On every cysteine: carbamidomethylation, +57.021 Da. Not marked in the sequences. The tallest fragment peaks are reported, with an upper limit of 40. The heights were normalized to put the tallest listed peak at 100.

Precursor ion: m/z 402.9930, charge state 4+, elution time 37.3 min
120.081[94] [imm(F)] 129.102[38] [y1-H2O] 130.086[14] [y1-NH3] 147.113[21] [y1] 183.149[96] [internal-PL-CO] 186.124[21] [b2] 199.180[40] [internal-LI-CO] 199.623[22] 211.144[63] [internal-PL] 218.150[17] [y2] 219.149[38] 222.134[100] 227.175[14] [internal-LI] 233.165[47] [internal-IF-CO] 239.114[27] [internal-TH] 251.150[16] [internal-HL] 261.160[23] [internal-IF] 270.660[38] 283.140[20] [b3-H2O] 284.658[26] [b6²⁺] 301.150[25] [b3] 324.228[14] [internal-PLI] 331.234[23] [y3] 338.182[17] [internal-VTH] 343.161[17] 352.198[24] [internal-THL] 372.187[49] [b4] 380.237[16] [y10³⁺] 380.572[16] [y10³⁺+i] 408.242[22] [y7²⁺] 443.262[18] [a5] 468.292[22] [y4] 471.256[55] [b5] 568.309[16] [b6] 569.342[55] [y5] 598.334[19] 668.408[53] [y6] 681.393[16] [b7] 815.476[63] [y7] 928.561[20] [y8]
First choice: GKDAVPLIFVTHLAK, firm, 99%
Molecular formula: C76H125N19O19 | Theoretical neutral mass: 1607.9399 Da | Precursor error: +1.8 ppm | Cleavages seen: 13 of 14 | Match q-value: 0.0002 | Observed mass: 1607.943 Da

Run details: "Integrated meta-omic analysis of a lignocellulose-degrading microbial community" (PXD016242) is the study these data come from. Recorded for this sample: organism: SEM1b microbial consortium (Ruminiclostridium thermocellum, Coprothermobacter proteolyticus, Methanothermobacter thermautotrophicus and others); material: cells from culture; medium: spruce cellulose medium; time: 23 h. Protein cleavage by trypsin. Setup: Q Exactive, HCD.